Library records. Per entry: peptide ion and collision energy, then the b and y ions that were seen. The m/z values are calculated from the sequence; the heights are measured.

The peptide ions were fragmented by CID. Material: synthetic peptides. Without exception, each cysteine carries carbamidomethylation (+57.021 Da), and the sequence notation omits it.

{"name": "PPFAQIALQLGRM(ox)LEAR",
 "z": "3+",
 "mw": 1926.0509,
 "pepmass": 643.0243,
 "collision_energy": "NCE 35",
 "mz": [195.113, 246.156, 318.163, 342.181, 375.199, 396.213, 413.218, 424.724, 481.266, 488.283, 541.277, 545.295, 601.837, 635.318, 637.356, 646.877, 654.361, 693.898, 720.395, 725.398, 757.927, 776.937, 791.419, 793.446, 838.482, 841.458, 848.441, 866.980, 876.977, 915.506, 961.525, 966.541, 1079.625, 1136.646, 1292.747, 1585.884, 1681.909],
 "i": [1, 47, 1, 5, 2, 1, 5, 1, 2, 2, 6, 4, 8, 3, 14, 2, 4, 20, 5, 9, 24, 8, 1, 54, 4, 100, 1, 53, 6, 81, 1, 3, 2, 1, 1, 1, 1],
 "ion": ["b2", "y2", "y5 2+", "b3", "y3", "y6 2+", "b4", "y7 2+", "y8 2+", "y4", "b5", "y9 2+", "y10 2+", "y5", "y11 2+", "b12 2+", "b6", "y12 2+", "b13 2+", "b7", "y13 2+", "b14 2+", "y6", "y14 2+", "b8", "b15 2+", "y7", "y15 2+", "b16 2+", "y16 2+", "y8", "b9", "b10", "b11", "b12", "y14", "b15"]}

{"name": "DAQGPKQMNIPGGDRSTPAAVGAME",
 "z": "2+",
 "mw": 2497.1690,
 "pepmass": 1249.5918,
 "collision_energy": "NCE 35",
 "mz": [372.151, 469.204, 506.228, 577.265, 597.299, 619.303, 631.296, 648.302, 705.328, 708.333, 725.358, 745.355, 764.875, 783.378, 846.403, 856.398, 877.418, 887.417, 925.944, 933.435, 951.446, 961.463, 970.441, 996.981, 1015.493, 1046.516, 1064.020, 1075.026, 1083.525, 1089.536, 1092.530, 1110.545, 1156.560, 1176.065, 1180.578, 1192.078, 1204.563, 1237.599],
 "i": [1, 1, 2, 2, 3, 1, 1, 1, 1, 3, 5, 9, 1, 2, 3, 5, 3, 1, 4, 2, 2, 7, 7, 8, 3, 29, 13, 5, 37, 47, 29, 15, 3, 27, 2, 100, 2, 1],
 "ion": ["b4", "b5", "y5", "y6", "b6", "b12 2+", "y13 2+", "y7", "b14 2+", "y15 2+", "b7", "y8", "y16 2+", "b15 2+", "y9", "b8", "b17 2+", "y18 2+", "b18 2+", "y10", "y19 2+", "b19 2+", "b9", "b20 2+", "y20 2+", "b21 2+", "y21 2+", "b22 2+", "b10", "y11", "y22 2+", "b23 2+", "y23 2+", "b24 2+", "b11", "y24 2+", "y12", "b12"]}

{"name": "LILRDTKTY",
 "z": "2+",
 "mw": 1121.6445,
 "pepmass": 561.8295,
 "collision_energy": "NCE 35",
 "mz": [182.081, 227.175, 256.639, 283.129, 306.197, 314.153, 340.259, 356.721, 392.203, 411.224, 420.769, 448.745, 471.293, 496.361, 505.287, 512.271, 611.388, 627.298, 712.435, 783.400, 840.530, 896.484, 941.578, 1009.568],
 "i": [6, 4, 1, 21, 1, 1, 1, 1, 1, 3, 8, 10, 100, 3, 3, 17, 42, 1, 7, 3, 80, 12, 2, 1],
 "ion": ["y1", "b2", "y4 2+", "y2", "b5 2+", "y5 2+", "b3", "b6 2+", "y6 2+", "y3", "b7 2+", "y7 2+", "b8 2+", "b4", "y8 2+", "y4", "b5", "y5", "b6", "y6", "b7", "y7", "b8", "y8"]}

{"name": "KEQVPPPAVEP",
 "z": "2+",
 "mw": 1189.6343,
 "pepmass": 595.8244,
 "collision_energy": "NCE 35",
 "mz": [245.113, 258.145, 340.192, 344.182, 386.203, 415.219, 424.237, 473.771, 485.272, 512.271, 538.293, 582.325, 609.324, 679.377, 706.377, 805.445, 847.467, 933.504, 946.536, 1062.547, 1075.578],
 "i": [15, 2, 2, 2, 1, 9, 4, 26, 27, 5, 62, 7, 2, 2, 23, 3, 3, 1, 27, 100, 22],
 "ion": ["y2", "b2", "b6 2+", "y3", "b3", "y4", "b8 2+", "b9 2+", "b4", "y5", "b10 2+", "b5", "y6", "b6", "y7", "y8", "b8", "y9", "b9", "y10", "b10"]}

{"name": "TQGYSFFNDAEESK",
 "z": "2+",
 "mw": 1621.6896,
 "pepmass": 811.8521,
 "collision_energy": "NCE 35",
 "mz": [230.114, 234.145, 287.135, 363.187, 450.198, 492.230, 537.230, 543.741, 563.267, 587.257, 668.788, 678.294, 684.299, 697.299, 761.328, 792.337, 831.367, 939.405, 945.410, 1060.437, 1086.474, 1131.474, 1173.506, 1260.517, 1336.569, 1389.559, 1393.591, 1476.591, 1521.649],
 "i": [4, 2, 9, 6, 11, 7, 3, 1, 11, 1, 1, 12, 7, 7, 3, 32, 4, 54, 2, 7, 49, 3, 87, 6, 15, 9, 100, 3, 1],
 "ion": ["b2", "y2", "b3", "y3", "b4", "y4", "b5", "y9 2+", "y5", "y10 2+", "y11 2+", "y6", "b6", "y12 2+", "y13 2+", "y7", "b7", "y8", "b8", "b9", "y9", "b10", "y10", "b11", "y11", "b12", "y12", "b13", "y13"]}

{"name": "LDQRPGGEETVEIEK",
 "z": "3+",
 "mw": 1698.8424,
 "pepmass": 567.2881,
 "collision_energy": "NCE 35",
 "mz": [195.123, 229.118, 257.143, 259.645, 276.155, 305.669, 309.179, 334.180, 357.177, 359.703, 362.690, 389.239, 424.224, 427.212, 491.733, 513.278, 517.256, 518.282, 542.257, 545.767, 591.791, 594.293, 610.331, 617.350, 656.312, 667.352, 672.344, 712.854, 718.398, 724.374, 736.373, 777.376, 847.441, 853.416, 976.483, 982.459, 1033.505, 1083.506, 1090.526, 1187.579],
 "i": [1, 9, 1, 1, 2, 1, 1, 1, 2, 2, 1, 3, 1, 8, 10, 8, 1, 9, 8, 1, 3, 16, 1, 11, 3, 1, 20, 2, 20, 2, 100, 2, 7, 4, 1, 1, 1, 1, 1, 1],
 "ion": ["y3 2+", "b2", "b4 2+", "y4 2+", "y2", "b5 2+", "y5 2+", "b6 2+", "b3", "y6 2+", "b7 2+", "y3", "y7 2+", "b8 2+", "b9 2+", "b4", "y9 2+", "y4", "b10 2+", "y10 2+", "b11 2+", "y11 2+", "b5", "y5", "b12 2+", "b6", "y12 2+", "b13 2+", "y6", "b7", "y13 2+", "b14 2+", "y7", "b8", "y8", "b9", "y9", "b10", "y10", "y11"]}

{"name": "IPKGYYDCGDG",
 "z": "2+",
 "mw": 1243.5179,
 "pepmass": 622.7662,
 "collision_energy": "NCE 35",
 "mz": [191.066, 211.144, 248.088, 280.166, 339.239, 396.261, 408.118, 419.211, 499.226, 523.145, 527.737, 559.324, 566.224, 585.250, 686.209, 722.387, 837.414, 849.272, 906.293, 997.445, 1034.388, 1054.466, 1131.441, 1169.493],
 "i": [1, 1, 1, 1, 3, 1, 16, 1, 4, 8, 5, 11, 71, 100, 9, 17, 36, 1, 7, 10, 8, 6, 13, 1],
 "ion": ["y2", "b2", "y3", "b5 2+", "b3", "b4", "y4", "b7 2+", "b8 2+", "y5", "b9 2+", "b5", "y10 2+", "b10 2+", "y6", "b6", "b7", "y7", "y8", "b8", "y9", "b9", "y10", "b10"]}

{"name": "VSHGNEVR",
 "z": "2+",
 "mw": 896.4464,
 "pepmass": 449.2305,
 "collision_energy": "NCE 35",
 "mz": [175.119, 187.108, 191.098, 248.119, 259.140, 274.187, 324.167, 356.180, 362.175, 381.188, 399.696, 403.230, 495.231, 517.273, 574.294, 624.274, 711.353, 723.342, 798.385],
 "i": [6, 1, 1, 1, 1, 5, 6, 100, 2, 3, 29, 4, 2, 4, 24, 6, 5, 4, 1],
 "ion": ["y1", "b2", "b4 2+", "b5 2+", "y4 2+", "y2", "b3", "y6 2+", "b7 2+", "b4", "y7 2+", "y3", "b5", "y4", "y5", "b6", "y6", "b7", "y7"]}

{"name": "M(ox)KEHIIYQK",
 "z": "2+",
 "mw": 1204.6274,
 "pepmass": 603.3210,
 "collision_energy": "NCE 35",
 "mz": [275.171, 276.138, 276.163, 328.165, 384.707, 405.180, 438.235, 465.756, 466.239, 529.803, 530.268, 542.239, 551.319, 655.323, 664.403, 768.407, 801.462, 930.504, 931.471, 1058.599, 1059.529],
 "i": [22, 27, 27, 2, 10, 39, 100, 4, 12, 15, 35, 39, 87, 45, 45, 85, 80, 69, 84, 12, 67],
 "ion": ["y2", "b2", "y4 2+", "b5 2+", "b6 2+", "b3", "y3", "y7 2+", "b7 2+", "y8 2+", "b8 2+", "b4", "y4", "b5", "y5", "b6", "y6", "y7", "b7", "y8", "b8"]}

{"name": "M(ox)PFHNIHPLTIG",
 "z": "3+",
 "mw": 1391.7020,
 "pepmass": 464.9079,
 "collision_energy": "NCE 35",
 "mz": [189.123, 245.095, 265.115, 290.171, 319.187, 322.136, 378.679, 392.164, 403.255, 447.208, 495.734, 500.308, 501.280, 552.276, 574.814, 602.800, 623.341, 637.367, 659.342, 750.451, 756.350, 864.494, 893.409, 1103.546],
 "i": [5, 1, 1, 1, 1, 1, 1, 1, 1, 6, 1, 1, 1, 10, 1, 100, 1, 4, 94, 1, 1, 1, 1, 1],
 "ion": ["y2", "b2", "b4 2+", "y3", "y6 2+", "b5 2+", "b6 2+", "b3", "y4", "b7 2+", "b8 2+", "y5", "y9 2+", "b9 2+", "y10 2+", "b10 2+", "y11 2+", "y6", "b11 2+", "y7", "b6", "y8", "b7", "b9"]}

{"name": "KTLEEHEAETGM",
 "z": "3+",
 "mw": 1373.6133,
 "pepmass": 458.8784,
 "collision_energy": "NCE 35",
 "mz": [150.058, 172.121, 207.080, 301.163, 308.127, 343.234, 369.693, 434.214, 437.170, 452.179, 469.733, 472.277, 516.701, 534.254, 584.778, 601.319, 613.288, 623.766, 637.250, 738.378, 774.309, 867.421, 938.458, 1032.394, 1067.500],
 "i": [6, 1, 4, 1, 2, 1, 1, 1, 10, 1, 1, 1, 2, 10, 13, 1, 100, 9, 1, 1, 1, 1, 1, 1, 1],
 "ion": ["y1", "b3 2+", "y2", "b5 2+", "y3", "b3", "b6 2+", "b7 2+", "y4", "y8 2+", "b8 2+", "b4", "y9 2+", "b9 2+", "b10 2+", "b5", "b11 2+", "y11 2+", "y6", "b6", "y7", "b7", "b8", "y9", "b9"]}